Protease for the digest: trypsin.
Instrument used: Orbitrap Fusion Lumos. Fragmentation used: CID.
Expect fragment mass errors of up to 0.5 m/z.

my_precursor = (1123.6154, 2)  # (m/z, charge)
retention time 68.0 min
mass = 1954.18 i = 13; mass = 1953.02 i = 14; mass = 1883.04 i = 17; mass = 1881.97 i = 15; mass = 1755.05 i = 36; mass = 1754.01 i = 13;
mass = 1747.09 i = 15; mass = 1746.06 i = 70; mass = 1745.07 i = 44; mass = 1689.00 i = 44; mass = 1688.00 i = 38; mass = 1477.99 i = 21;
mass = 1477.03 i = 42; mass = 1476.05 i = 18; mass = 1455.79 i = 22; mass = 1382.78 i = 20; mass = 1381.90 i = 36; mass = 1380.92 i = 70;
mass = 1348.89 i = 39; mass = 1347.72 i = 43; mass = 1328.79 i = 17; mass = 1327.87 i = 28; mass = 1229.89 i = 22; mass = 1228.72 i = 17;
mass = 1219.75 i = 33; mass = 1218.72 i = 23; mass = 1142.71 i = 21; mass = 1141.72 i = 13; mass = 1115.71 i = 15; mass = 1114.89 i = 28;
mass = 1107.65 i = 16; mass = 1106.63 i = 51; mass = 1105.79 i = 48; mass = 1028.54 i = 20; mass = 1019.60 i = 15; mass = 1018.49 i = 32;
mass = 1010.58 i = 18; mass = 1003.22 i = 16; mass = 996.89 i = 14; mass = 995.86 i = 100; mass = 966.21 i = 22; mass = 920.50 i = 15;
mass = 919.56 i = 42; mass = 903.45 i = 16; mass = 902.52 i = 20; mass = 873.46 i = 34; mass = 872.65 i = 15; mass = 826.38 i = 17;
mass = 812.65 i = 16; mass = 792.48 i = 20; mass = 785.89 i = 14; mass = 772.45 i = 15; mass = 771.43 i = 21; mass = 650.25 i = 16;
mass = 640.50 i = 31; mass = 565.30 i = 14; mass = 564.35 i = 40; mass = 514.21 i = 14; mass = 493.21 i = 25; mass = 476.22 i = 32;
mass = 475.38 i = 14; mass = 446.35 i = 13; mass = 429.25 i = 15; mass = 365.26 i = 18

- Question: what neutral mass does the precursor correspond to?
  Evaluating 2 × (m/z − 1.00728) gives 2245.216 Da.

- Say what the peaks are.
  y3 = 365.26 | y4 = 493.21 | y5 = 564.35 | y8 = 919.56 | y9 = 1018.49 | y10 = 1105.79 | y11 = 1218.72 | y12 = 1347.72 | y13 = 1476.05 | y15 = 1688.00 | y16 = 1745.07 | y16++ = 873.46 | y18++ = 1003.22 | b8 = 771.43 | b10 = 1028.54 | b11 = 1141.72 | b12 = 1228.72 | b13 = 1327.87 | b14 = 1455.79 | b17 = 1754.01 | b18 = 1881.97 | b19 = 1953.02 | y4-H2O = 475.38 | y8-NH3 = 902.52 | b10-H2O = 1010.58 | precursor-H2O++ = 1114.89 | y5 M+1 = 565.30 | y8 M+1 = 920.50 | y9 M+1 = 1019.60 | b13 M+1 = 1328.79 | y12 M+1 = 1348.89 | y15 M+1 = 1689.00 | b18 M+1 = 1883.04 | b19 M+1 = 1954.18

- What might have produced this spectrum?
  LGAFLGPDKELSVQNLAQAFK
Probability: 99%

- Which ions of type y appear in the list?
  y3, y4, y5, y8, y9, y10, y11, y12, y13, y15, y16 and y18.

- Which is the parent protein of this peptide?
  Dihydroxyacetone kinase (L860_09890, A0A9X5LSJ1), residues 95 to 115 (other genes whose proteins hold it: 2).

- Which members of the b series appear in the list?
  b8, b10, b11, b12, b13, b14, b17, b18 and b19.

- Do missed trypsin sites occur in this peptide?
  Missed sites: 1, after K9.